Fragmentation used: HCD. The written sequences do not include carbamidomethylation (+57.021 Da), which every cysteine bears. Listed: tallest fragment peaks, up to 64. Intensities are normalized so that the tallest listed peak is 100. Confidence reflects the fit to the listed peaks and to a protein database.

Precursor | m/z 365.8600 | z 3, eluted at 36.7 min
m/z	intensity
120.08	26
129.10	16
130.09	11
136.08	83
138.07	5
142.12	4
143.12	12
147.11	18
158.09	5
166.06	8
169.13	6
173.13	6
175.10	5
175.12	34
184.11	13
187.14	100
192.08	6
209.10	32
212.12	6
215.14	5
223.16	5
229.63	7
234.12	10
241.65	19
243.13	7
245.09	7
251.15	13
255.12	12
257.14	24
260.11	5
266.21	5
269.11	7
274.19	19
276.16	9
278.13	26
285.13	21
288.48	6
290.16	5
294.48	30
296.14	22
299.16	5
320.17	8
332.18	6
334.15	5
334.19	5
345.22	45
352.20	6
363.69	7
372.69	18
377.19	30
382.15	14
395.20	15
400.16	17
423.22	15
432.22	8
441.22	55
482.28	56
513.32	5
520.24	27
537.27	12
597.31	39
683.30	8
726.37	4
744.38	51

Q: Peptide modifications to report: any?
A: No.

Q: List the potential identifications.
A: {"TLHFDHAVR": 0.99}

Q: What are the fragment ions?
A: {"175.12": "y1 +R", "274.19": "y2 +V", "345.22": "y3 +A", "482.28": "y4 +H", "241.65": "y4^2+", "597.31": "y5 +D", "299.16": "y5^2+", "744.38": "y6 +F", "372.69": "y6^2+", "441.22": "y7^2+ +H", "294.48": "y7^3+", "332.18": "y8^3+ +L", "215.14": "b2 +TL", "352.20": "b3 +H", "158.09": "y1-NH3", "726.37": "y6-H2O", "363.69": "y6-H2O^2+", "432.22": "y7-H2O^2+", "334.19": "b3-H2O", "187.14": "a2", "209.10": "HA internal", "223.16": "LH-CO internal", "251.15": "LH internal", "257.14": "HF-CO internal", "285.13": "HF internal", "400.16": "HFD internal", "120.08": "immonium F"}